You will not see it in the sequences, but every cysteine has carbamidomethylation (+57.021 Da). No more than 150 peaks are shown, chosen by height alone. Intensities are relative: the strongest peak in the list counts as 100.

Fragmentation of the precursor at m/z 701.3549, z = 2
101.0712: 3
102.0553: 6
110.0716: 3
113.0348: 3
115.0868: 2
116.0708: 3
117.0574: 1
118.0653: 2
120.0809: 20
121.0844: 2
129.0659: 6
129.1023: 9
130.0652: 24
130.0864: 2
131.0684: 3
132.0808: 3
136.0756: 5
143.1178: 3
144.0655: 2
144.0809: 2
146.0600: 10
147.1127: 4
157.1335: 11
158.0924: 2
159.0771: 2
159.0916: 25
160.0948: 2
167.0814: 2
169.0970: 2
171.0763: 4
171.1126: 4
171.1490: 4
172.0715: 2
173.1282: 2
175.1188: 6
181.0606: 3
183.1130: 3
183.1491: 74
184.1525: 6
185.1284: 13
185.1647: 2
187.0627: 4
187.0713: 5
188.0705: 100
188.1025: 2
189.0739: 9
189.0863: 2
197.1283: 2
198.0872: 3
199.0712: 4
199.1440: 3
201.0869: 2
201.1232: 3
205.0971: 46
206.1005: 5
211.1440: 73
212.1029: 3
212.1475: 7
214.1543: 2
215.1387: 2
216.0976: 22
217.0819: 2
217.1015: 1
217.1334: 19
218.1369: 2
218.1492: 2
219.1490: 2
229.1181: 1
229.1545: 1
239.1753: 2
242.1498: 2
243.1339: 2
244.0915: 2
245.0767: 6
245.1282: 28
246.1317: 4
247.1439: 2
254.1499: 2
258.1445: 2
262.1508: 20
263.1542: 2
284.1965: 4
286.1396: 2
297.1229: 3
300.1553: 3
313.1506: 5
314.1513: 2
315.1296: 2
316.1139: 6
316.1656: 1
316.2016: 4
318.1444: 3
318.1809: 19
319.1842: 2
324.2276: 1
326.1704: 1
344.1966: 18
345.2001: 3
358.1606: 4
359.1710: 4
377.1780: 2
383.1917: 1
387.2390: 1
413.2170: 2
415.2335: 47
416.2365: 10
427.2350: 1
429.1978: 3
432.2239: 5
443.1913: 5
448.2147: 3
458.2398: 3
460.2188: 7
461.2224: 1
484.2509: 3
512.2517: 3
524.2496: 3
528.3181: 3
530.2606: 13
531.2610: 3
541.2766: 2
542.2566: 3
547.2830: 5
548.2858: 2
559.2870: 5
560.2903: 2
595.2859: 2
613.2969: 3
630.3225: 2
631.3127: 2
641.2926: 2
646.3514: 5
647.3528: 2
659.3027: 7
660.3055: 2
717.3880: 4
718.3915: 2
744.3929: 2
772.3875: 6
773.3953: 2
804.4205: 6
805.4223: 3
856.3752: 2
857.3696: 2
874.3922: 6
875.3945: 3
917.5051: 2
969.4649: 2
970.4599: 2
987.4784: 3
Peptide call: TNPFVADELPLW (prob. 99%)
Molecular formula: C67H96N14O19
Precursor mass error: -1.7 ppm
Bonds covered: 9 of 11
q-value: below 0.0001
Protein: Metallo-beta-lactamase (VSAL_I1782, B6EN56)
Location: 206-217
Taxon: Aliivibrio salmonicida
Observed mass: 1400.695 Da
Fragment annotation:
- 415.2335: y3
- 205.0971: y1
- 159.0916: imm. W
- 216.0976: b2
- 120.0809: imm. F
- 318.1809: y2
- 344.1966: int(PFV)
- 530.2606: int(PFVAD)
- 416.2365: y3 iso1
- 460.2188: b4
- 659.3027: int(PFVADE)
- 772.3875: y6
- 874.3922: b8
- 316.1139: int(ADE)
- 102.0553: imm. E
- 559.2870: b5
- 432.2239: a4
- 443.1913: b4-NH3
- 206.1005: y1 iso1
- 313.1506: b3
- 359.1710: int(NPF)
- 199.0712: b2-NH3
- 358.1606: int(DEL)
- 345.2001: int(PFV) iso1
- 987.4784: b9
- 542.2566: b5-NH3
- 429.1978: int(ADEL)
- 613.2969: b6-NH3
- 531.2610: int(PFVAD) iso1
- 458.2398: int(NPFV)
- 198.0872: b2-H2O
- 528.3181: y4
- 875.3945: b8 iso1
- 541.2766: b5-H2O
- 319.1842: y2 iso1
- 857.3696: b8-NH3
- 660.3055: int(PFVADE) iso1
- 856.3752: b8-H2O
- 773.3953: y6 iso1
- 630.3225: b6
- 970.4599: b9-NH3
- 188.1025: a2
- 121.0844: imm. F iso1
- 286.1396: int(VAD)
- 160.0948: imm. W iso1
- 969.4649: b9-H2O
- 560.2903: b5 iso1
- 314.1513: b3 iso1
- 217.1015: b2 iso1
- 324.2276: int(LPL)
- 461.2224: b4 iso1
Likely co-fragmented peptide: AIVAEVNEAASGALSAVVADSR/3 at m/z 700.70, with y1 175.1188, b2 185.1284, y2 262.1508, b3 284.1965, y3 377.1780, y4 448.2147, y5 547.2830, y6 646.3514, y7 717.3880, y8 804.4205, y9 917.5051

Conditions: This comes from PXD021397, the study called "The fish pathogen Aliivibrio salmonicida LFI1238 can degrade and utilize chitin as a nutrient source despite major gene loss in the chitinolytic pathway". The analysed material came from Aliivibrio salmonicida LFI1238. Sample conditions: strain: LFI1238; medium: minimal medium with 1% beta-chitin as sole carbon source; time: mid-exponential phase. The proteins had been digested by trypsin. Note that the data were acquired on Q Exactive with HCD fragmentation.